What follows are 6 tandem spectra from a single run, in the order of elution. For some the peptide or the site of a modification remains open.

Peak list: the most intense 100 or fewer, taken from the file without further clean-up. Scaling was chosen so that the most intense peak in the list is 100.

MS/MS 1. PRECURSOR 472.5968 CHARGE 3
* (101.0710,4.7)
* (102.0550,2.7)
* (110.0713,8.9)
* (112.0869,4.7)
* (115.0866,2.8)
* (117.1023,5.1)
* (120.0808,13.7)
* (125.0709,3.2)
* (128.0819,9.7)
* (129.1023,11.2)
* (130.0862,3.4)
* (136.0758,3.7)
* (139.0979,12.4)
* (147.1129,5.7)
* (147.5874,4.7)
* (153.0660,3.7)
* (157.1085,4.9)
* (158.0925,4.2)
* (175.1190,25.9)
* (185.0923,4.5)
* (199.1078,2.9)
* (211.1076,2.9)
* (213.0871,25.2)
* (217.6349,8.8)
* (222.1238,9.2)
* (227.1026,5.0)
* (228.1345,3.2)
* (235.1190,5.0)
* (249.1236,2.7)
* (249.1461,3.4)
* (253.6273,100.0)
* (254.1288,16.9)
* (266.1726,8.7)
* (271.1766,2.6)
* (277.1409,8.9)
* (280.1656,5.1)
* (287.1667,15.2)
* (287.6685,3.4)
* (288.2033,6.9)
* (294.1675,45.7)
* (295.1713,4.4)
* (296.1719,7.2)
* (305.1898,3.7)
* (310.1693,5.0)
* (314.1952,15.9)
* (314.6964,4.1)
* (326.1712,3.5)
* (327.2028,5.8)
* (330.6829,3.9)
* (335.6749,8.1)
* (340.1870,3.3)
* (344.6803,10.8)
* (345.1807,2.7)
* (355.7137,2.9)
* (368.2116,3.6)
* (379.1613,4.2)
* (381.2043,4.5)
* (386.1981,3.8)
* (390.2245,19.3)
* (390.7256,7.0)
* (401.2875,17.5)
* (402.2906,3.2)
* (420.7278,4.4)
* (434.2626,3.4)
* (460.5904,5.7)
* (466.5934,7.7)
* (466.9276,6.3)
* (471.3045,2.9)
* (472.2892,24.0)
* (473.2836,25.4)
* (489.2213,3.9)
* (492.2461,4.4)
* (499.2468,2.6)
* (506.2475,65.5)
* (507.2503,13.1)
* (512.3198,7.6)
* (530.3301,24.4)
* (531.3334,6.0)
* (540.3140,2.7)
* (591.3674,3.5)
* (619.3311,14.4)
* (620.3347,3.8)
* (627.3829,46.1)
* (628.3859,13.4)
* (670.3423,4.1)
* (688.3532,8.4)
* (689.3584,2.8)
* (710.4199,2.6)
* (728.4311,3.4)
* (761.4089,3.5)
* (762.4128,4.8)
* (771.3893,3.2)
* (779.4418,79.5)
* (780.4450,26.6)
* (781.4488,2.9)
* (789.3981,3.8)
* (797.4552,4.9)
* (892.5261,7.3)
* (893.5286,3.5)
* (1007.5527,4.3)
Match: RHPDLS[Dehydrated]TPELLR - highly likely
Calculated monoisotopic mass: 1414.7681 Da; Precursor error: +0.3 ppm; Backbone bonds with an ion: 9 of 11; Organism: Mus musculus
Fragment matches:
immonium E: 102.0550
immonium H: 110.0713
immonium R-NH3: 112.0869
b2 2+: 147.5874
y1-H2O: 157.1085
y1-NH3: 158.0925
y1: 175.1190
PD-CO internal: 185.0923
TP internal: 199.1078
PD internal: 213.0871
PE internal: 227.1026
HP internal: 235.1190
b4 2+: 253.6273
b4 2+ iso1: 254.1288
a2: 266.1726
y2-NH3: 271.1766
b2-NH3: 277.1409
y2: 288.2033
b2: 294.1675
b2 iso1: 295.1713
y5-H2O 2+: 305.1898
b5 2+: 310.1693
y5 2+: 314.1952
y5 2+ iso1: 314.6964
PDL internal: 326.1712
b6-H2O 2+: 335.6749
PEL internal: 340.1870
b6 2+: 344.6803
b6 2+ iso1: 345.1807
y6-H2O 2+: 355.7137
b7-H2O 2+: 386.1981
y7-H2O 2+: 390.2245
y7-H2O 2+ iso1: 390.7256
y3: 401.2875
y3 iso1: 402.2906
p-H2O 3+: 466.5934
p-H2O 3+ iso1: 466.9276
b4-NH3: 489.2213
b9-H2O 2+: 499.2468
b4: 506.2475
b4 iso1: 507.2503
y4-H2O: 512.3198
y4: 530.3301
y4 iso1: 531.3334
b5: 619.3311
b5 iso1: 620.3347
y5: 627.3829
y5 iso1: 628.3859
b6-H2O: 670.3423
b6: 688.3532
b6 iso1: 689.3584
y6-H2O: 710.4199
y6: 728.4311
a7: 761.4089
b7-H2O: 771.3893
y7-H2O: 779.4418
y7-H2O iso1: 780.4450
y7-H2O iso2: 781.4488
b7: 789.3981
y7: 797.4552
y8-H2O: 892.5261
y8-H2O iso1: 893.5286
y9-H2O: 1007.5527

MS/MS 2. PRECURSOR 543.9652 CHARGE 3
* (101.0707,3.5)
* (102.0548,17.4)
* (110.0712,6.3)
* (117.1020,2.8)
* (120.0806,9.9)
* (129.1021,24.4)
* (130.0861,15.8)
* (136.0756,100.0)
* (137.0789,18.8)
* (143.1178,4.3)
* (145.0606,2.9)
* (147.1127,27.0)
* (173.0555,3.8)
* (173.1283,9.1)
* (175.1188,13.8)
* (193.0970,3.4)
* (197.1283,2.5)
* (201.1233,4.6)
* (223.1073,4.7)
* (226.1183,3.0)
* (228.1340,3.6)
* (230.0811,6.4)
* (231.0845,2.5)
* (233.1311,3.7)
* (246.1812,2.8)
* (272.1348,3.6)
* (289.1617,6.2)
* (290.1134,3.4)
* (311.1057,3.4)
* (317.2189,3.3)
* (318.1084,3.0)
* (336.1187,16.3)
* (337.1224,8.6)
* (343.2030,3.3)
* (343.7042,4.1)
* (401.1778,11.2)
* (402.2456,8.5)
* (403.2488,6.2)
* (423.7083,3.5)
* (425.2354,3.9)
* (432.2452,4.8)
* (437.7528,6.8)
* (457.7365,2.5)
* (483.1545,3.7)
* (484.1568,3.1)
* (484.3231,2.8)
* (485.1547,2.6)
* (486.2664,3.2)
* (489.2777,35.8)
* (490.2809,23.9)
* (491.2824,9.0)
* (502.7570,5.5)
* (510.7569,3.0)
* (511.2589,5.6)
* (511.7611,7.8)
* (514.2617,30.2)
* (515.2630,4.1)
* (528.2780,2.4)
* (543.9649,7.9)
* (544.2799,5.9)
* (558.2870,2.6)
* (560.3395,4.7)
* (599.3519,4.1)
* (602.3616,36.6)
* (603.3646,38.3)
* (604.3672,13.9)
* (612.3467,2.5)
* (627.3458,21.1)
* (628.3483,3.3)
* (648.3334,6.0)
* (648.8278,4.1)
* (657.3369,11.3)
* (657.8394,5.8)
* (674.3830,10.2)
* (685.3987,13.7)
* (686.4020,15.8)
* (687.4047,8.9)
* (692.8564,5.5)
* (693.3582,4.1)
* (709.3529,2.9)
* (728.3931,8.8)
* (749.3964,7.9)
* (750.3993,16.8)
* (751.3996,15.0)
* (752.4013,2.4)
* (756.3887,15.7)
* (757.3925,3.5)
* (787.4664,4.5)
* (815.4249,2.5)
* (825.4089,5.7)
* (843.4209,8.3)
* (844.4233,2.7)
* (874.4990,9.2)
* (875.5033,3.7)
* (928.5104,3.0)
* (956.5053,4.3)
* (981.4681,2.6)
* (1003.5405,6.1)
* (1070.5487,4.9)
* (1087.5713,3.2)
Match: RS[Formyl]ELLESLNKDAVK - more likely than not / [Formyl]-RSELLESLNKDAVK - less likely
The fragments leave the site open.
Organism: Mus musculus
Fragment matches (top candidate):
immonium E: 102.0548
y1-H2O: 129.1021
y1-NH3: 130.0861
y1: 147.1127
y2: 246.1812
b2: 272.1348
y3: 317.2189
b3: 401.1778
y4: 432.2452
y8 2+: 437.7528
a4: 486.2664
b4: 514.2617
b4 iso1: 515.2630
p 3+: 543.9649
y5: 560.3395
a5: 599.3519
b5: 627.3458
b5 iso1: 628.3483
b11-H2O 2+: 648.3334
b11 2+: 657.3369
b11 2+ iso1: 657.8394
y6: 674.3830
b12 2+: 692.8564
b12 2+ iso1: 693.3582
y13-H2O 2+: 728.3931
b6: 756.3887
b6 iso1: 757.3925
y7: 787.4664
a7: 815.4249
b7-H2O: 825.4089
b7: 843.4209
b7 iso1: 844.4233
y8: 874.4990
y8 iso1: 875.5033
a8: 928.5104
b8: 956.5053
y9: 1003.5405
b9: 1070.5487

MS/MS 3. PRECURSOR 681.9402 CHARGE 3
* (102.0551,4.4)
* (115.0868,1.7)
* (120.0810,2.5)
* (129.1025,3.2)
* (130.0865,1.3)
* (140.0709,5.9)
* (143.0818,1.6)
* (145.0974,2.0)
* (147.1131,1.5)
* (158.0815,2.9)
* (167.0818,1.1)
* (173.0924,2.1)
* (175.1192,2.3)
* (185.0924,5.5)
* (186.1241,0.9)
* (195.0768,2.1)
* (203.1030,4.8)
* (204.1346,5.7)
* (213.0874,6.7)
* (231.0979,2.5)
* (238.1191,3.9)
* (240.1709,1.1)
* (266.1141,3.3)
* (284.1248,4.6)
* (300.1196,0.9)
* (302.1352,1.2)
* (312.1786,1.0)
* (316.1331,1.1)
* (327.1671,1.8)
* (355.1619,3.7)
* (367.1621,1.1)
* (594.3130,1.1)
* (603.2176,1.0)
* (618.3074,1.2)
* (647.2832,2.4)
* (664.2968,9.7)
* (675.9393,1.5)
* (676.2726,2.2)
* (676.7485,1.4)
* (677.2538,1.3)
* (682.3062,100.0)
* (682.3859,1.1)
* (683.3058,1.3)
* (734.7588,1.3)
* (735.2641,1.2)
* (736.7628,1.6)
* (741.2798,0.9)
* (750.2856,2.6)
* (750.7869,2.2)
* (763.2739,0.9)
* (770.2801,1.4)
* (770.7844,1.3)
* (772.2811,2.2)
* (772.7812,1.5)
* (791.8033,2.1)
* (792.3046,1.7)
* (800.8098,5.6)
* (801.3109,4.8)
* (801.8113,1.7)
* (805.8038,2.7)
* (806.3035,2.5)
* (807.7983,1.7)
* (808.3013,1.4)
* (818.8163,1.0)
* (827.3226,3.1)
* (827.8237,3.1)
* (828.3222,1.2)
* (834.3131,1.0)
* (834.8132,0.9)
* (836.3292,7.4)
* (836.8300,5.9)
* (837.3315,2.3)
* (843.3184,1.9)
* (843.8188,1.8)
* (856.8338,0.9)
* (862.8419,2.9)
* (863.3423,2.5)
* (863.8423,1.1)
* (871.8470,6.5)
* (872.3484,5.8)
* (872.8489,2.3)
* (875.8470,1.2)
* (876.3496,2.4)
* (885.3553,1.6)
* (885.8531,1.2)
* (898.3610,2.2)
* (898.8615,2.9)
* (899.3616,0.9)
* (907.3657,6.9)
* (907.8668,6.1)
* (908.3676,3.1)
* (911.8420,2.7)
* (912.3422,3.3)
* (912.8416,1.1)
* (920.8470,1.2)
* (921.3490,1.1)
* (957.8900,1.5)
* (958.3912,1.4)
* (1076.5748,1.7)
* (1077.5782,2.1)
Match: ETAAATFFSSSC[Carbamidomethyl]VPC[Carbamidomethyl]ADGK, carrying a calcium ion in place of two protons (+37.947 Da) at an undetermined site - highly likely
Organism: Mus musculus
Fragment matches:
a1: 102.0551
AA-CO internal: 115.0868
immonium F: 120.0810
y1-H2O: 129.1025
y1-NH3: 130.0865
AA internal: 143.0818
TA-CO internal: 145.0974
y1: 147.1131
TA internal: 173.0924
y2-H2O: 186.1241
a2: 203.1030
y2: 204.1346
b2-H2O: 213.0874
b2: 231.0979
b3-H2O: 284.1248
b3: 302.1352
b4-H2O: 355.1619
y11 2+: 603.2176
p-H2O 3+: 675.9393
p-NH3 3+: 676.2726
y12 2+: 676.7485
y12 2+ iso1: 677.2538
y13-H2O 2+: 741.2798
y13 2+: 750.2856
y13 2+ iso1: 750.7869
y14-H2O 2+: 791.8033
y14-H2O 2+ iso1: 792.3046
y14 2+: 800.8098
y14 2+ iso1: 801.3109
y14 2+ iso2: 801.8113
y15-H2O 2+: 827.3226
y15-H2O 2+ iso1: 827.8237
y15-H2O 2+ iso2: 828.3222
y15 2+: 836.3292
y15 2+ iso1: 836.8300
y15 2+ iso2: 837.3315
y16-H2O 2+: 862.8419
y16-H2O 2+ iso1: 863.3423
y16-H2O 2+ iso2: 863.8423
y16 2+: 871.8470
y16 2+ iso1: 872.3484
y16 2+ iso2: 872.8489
y17-H2O 2+: 898.3610
y17-H2O 2+ iso1: 898.8615
y17-H2O 2+ iso2: 899.3616
y17 2+: 907.3657
y17 2+ iso1: 907.8668
y17 2+ iso2: 908.3676
y18 2+: 957.8900
y18 2+ iso1: 958.3912

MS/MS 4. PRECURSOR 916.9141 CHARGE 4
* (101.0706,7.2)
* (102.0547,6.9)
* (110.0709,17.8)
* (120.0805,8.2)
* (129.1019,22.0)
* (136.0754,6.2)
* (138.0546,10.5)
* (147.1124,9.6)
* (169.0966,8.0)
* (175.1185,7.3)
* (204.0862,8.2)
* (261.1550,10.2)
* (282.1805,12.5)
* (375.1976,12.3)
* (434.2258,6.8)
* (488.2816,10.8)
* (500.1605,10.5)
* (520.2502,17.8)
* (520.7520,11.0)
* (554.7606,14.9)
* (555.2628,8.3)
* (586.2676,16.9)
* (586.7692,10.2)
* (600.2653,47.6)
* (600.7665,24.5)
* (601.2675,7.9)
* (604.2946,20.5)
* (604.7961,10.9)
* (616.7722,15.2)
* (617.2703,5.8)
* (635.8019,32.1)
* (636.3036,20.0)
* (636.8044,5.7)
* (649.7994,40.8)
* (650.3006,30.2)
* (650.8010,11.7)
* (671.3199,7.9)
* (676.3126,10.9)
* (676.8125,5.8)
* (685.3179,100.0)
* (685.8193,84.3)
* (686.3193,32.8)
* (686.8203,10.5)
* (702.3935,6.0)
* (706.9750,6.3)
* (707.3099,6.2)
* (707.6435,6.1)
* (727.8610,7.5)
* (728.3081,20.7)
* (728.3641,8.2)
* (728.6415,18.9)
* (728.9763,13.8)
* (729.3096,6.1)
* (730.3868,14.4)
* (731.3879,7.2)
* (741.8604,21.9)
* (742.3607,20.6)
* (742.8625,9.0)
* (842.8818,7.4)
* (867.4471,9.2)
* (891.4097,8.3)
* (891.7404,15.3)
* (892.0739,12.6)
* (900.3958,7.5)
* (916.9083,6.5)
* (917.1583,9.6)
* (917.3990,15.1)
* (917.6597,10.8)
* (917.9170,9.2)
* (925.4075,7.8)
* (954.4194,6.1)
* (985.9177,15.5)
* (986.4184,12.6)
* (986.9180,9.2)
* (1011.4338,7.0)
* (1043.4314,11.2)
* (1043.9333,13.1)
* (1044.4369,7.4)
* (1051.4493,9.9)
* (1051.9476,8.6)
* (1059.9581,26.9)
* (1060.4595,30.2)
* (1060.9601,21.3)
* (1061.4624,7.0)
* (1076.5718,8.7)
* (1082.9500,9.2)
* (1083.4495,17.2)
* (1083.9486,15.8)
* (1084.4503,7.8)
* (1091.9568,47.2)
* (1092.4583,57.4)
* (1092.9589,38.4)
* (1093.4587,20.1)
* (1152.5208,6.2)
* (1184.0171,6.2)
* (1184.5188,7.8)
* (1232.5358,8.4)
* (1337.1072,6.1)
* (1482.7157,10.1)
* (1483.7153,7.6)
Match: ERFPSLHGDC[Carbamidomethyl]VALPN[Deamidated]GDDGEC[Carbamidomethyl]RGNLFM[Oxidation]DINNK - highly likely
Calculated monoisotopic mass: 3663.6141 Da; Precursor error: +3.6 ppm; Backbone bonds with an ion: 13 of 31; Organism: Mus musculus
Fragment matches:
a1: 102.0547
immonium H: 110.0709
immonium F: 120.0805
y1-H2O: 129.1019
y1: 147.1124
y2: 261.1550
ALP internal: 282.1805
y3: 375.1976
b7 2+: 434.2258
y4: 488.2816
PN[Deamidated]GDD internal: 500.1605
b9 2+: 520.2502
b9 2+ iso1: 520.7520
b10 2+: 600.2653
b10 2+ iso1: 600.7665
b10 2+ iso2: 601.2675
b11 2+: 649.7994
b11 2+ iso1: 650.3006
b11 2+ iso2: 650.8010
b12-H2O 2+: 676.3126
b12-H2O 2+ iso1: 676.8125
b12 2+: 685.3179
b12 2+ iso1: 685.8193
b12 2+ iso2: 686.3193
b12 2+ iso3: 686.8203
a6: 702.3935
y19 3+: 728.3081
y19 3+ iso1: 728.6415
y19 3+ iso2: 728.9763
y19 3+ iso3: 729.3096
b6: 730.3868
b6 iso1: 731.3879
b13 2+: 741.8604
b13 2+ iso1: 742.3607
b13 2+ iso2: 742.8625
b7: 867.4471
p 4+: 916.9083
p 4+ iso1: 917.1583
b17-NH3 2+: 925.4075
y17 2+: 985.9177
y17 2+ iso1: 986.4184
y17 2+ iso2: 986.9180
b19-NH3 2+: 1011.4338
y18 2+: 1043.4314
y18 2+ iso1: 1043.9333
y18 2+ iso2: 1044.4369
y19-CH4SO 2+: 1059.9581
y19-CH4SO 2+ iso1: 1060.4595
y19-CH4SO 2+ iso2: 1060.9601
y19-CH4SO 2+ iso3: 1061.4624
y19-H2O 2+: 1082.9500
y19-NH3 2+: 1083.4495
y19-NH3 2+ iso1: 1083.9486
y19-NH3 2+ iso2: 1084.4503
y19 2+: 1091.9568
y19 2+ iso1: 1092.4583
y19 2+ iso2: 1092.9589
y19 2+ iso3: 1093.4587
y21 2+: 1184.0171
y21 2+ iso1: 1184.5188
b13: 1482.7157
b13 iso1: 1483.7153

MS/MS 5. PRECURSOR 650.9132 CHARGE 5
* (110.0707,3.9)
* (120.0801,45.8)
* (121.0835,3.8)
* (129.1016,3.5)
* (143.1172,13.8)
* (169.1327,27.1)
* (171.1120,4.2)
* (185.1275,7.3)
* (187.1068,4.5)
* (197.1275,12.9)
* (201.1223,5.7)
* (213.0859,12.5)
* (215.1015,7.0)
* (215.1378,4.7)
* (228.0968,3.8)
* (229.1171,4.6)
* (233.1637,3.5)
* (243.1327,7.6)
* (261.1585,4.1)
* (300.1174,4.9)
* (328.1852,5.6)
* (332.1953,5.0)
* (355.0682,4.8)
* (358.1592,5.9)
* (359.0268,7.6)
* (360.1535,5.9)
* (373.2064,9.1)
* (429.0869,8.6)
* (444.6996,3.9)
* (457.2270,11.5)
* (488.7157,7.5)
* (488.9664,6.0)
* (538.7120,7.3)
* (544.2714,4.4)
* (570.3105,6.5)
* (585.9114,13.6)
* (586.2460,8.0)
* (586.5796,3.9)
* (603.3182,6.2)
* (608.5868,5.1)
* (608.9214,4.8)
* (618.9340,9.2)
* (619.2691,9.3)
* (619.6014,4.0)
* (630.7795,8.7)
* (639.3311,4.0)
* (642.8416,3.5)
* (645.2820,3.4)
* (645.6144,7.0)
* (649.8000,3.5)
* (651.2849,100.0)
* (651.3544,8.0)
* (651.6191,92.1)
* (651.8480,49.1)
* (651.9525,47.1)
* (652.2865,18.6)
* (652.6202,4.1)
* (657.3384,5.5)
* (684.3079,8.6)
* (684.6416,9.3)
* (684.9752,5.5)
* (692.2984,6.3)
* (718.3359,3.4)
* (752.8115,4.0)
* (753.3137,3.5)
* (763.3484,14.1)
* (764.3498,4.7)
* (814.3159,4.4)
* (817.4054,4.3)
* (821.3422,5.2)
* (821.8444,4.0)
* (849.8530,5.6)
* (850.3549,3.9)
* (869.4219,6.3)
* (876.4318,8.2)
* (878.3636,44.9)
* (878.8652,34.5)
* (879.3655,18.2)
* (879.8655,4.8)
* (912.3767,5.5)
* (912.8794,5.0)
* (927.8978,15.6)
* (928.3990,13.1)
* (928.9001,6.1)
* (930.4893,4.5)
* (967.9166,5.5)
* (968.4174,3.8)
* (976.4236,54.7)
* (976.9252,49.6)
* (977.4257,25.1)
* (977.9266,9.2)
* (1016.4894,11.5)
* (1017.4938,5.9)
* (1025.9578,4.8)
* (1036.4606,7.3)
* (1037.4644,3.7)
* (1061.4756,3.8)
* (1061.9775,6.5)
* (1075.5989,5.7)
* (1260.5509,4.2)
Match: VDLEISPDFLAVPVGGHEN[Deamidated]SHC[Carbamidomethyl]IC[Carbamidomethyl]GNERK - almost certain
Calculated monoisotopic mass: 3249.5183 Da; Precursor error: +3.5 ppm; Backbone bonds with an ion: 20 of 28; Organism: Mus musculus
Fragment matches:
immonium H: 110.0707
immonium F: 120.0801
immonium F iso1: 121.0835
y1-H2O: 129.1016
AV-CO internal: 143.1172
VP-CO internal: 169.1327
AV internal: 171.1120
LA internal: 185.1275
a2: 187.1068
VP internal: 197.1275
IS internal: 201.1223
PD internal: 213.0859
b2: 215.1015
LE-CO internal: 215.1378
DL internal: 229.1171
FL-CO internal: 233.1637
LE internal: 243.1327
FL internal: 261.1585
SPD internal: 300.1174
b3: 328.1852
FLA internal: 332.1953
DLE internal: 358.1592
PDF internal: 360.1535
b4: 457.2270
PDFLA internal: 544.2714
b5: 570.3105
y15 3+: 585.9114
y15 3+ iso1: 586.2460
y15 3+ iso2: 586.5796
y5: 603.3182
y16 3+: 618.9340
y16 3+ iso1: 619.2691
y16 3+ iso2: 619.6014
y10 2+: 630.7795
b6-H2O: 639.3311
b6: 657.3384
y18 3+: 684.3079
y18 3+ iso1: 684.6416
y18 3+ iso2: 684.9752
y12 2+: 752.8115
y12 2+ iso1: 753.3137
y6: 763.3484
y6 iso1: 764.3498
y13 2+: 821.3422
y13 2+ iso1: 821.8444
y14 2+: 849.8530
y14 2+ iso1: 850.3549
b8: 869.4219
y7: 876.4318
y15 2+: 878.3636
y15 2+ iso1: 878.8652
y15 2+ iso2: 879.3655
y15 2+ iso3: 879.8655
y16 2+: 927.8978
y16 2+ iso1: 928.3990
y16 2+ iso2: 928.9001
y17-NH3 2+: 967.9166
y17-NH3 2+ iso1: 968.4174
y17 2+: 976.4236
y17 2+ iso1: 976.9252
y17 2+ iso2: 977.4257
y17 2+ iso3: 977.9266
b9: 1016.4894
b9 iso1: 1017.4938
y18 2+: 1025.9578
y8: 1036.4606
y8 iso1: 1037.4644
y19 2+: 1061.4756
y19 2+ iso1: 1061.9775
y10: 1260.5509

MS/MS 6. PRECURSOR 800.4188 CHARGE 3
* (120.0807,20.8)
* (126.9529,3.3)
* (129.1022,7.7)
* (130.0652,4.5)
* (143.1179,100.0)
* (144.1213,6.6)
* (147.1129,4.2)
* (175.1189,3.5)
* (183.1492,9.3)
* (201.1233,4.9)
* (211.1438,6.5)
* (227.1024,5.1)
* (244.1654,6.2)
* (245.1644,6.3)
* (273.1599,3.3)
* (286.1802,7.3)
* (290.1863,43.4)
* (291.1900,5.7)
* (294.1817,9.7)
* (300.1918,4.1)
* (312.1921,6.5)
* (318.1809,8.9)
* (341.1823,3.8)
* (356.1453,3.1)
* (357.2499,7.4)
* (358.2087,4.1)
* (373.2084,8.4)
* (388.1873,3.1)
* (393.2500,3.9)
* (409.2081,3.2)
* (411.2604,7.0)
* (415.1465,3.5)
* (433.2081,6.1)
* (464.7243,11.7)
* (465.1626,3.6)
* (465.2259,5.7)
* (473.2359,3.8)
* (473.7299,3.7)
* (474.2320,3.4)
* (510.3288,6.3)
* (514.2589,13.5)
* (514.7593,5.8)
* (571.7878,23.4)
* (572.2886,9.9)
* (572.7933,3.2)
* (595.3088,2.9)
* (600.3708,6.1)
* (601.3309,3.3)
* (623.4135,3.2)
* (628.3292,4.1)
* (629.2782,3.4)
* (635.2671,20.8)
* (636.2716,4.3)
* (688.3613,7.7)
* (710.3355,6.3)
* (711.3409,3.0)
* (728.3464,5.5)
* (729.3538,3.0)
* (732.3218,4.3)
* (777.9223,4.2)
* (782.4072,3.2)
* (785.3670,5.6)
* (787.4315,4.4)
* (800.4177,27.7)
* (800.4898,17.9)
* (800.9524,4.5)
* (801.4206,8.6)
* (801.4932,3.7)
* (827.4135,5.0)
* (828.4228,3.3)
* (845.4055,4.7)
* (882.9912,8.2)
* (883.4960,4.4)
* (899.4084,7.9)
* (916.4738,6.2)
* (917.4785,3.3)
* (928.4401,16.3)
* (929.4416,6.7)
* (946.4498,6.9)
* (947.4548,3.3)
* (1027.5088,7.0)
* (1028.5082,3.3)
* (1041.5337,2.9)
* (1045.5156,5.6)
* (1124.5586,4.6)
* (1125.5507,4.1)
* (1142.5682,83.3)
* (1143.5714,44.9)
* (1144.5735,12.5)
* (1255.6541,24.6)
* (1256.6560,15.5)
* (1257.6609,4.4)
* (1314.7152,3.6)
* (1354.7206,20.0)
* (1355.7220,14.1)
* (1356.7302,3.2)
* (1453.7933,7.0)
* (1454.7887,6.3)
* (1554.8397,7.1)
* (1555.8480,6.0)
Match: [Carbamidomethyl]-LFDSDPITVVLPEEVSKDNPK - more likely than not
Fragment matches:
immonium F: 120.0807
y1-H2O: 129.1022
a1: 143.1179
a1 iso1: 144.1213
y1: 147.1129
PI-CO internal: 183.1492
TV internal: 201.1233
PI internal: 211.1438
PE internal: 227.1024
y2: 244.1654
a2: 290.1863
a2 iso1: 291.1900
PIT-H2O internal: 294.1817
TVV internal: 300.1918
PIT internal: 312.1921
b2: 318.1809
y3-NH3: 341.1823
PEE internal: 356.1453
y3: 358.2087
PITV internal: 411.2604
DSDP internal: 415.1465
b3: 433.2081
FDSD internal: 465.1626
y4: 473.2359
PITVV internal: 510.3288
y9-H2O 2+: 514.2589
y9-H2O 2+ iso1: 514.7593
y10 2+: 571.7878
y10 2+ iso1: 572.2886
y10 2+ iso2: 572.7933
y5: 601.3309
PITVVL internal: 623.4135
y11 2+: 628.3292
b5: 635.2671
b5 iso1: 636.2716
y6: 688.3613
b6: 732.3218
y14 2+: 777.9223
y7: 787.4315
p 3+: 800.4177
b7: 845.4055
y16 2+: 882.9912
y16 2+ iso1: 883.4960
y8: 916.4738
y8 iso1: 917.4785
b8-H2O: 928.4401
b8-H2O iso1: 929.4416
b8: 946.4498
b8 iso1: 947.4548
b9-H2O: 1027.5088
b9-H2O iso1: 1028.5082
y19 2+: 1041.5337
b9: 1045.5156
y10-H2O: 1124.5586
y10: 1142.5682
y10 iso1: 1143.5714
y10 iso2: 1144.5735
y11: 1255.6541
y11 iso1: 1256.6560
y11 iso2: 1257.6609
b12: 1354.7206
b12 iso1: 1355.7220
b12 iso2: 1356.7302
y13: 1453.7933
y13 iso1: 1454.7887
y14: 1554.8397
y14 iso1: 1555.8480

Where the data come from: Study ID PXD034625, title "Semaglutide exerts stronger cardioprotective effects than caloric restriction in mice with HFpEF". The origin of the sample is Mus musculus. Experimental condition: material: blood plasma. Digestion was done with trypsin. Fragmentation technique: HCD.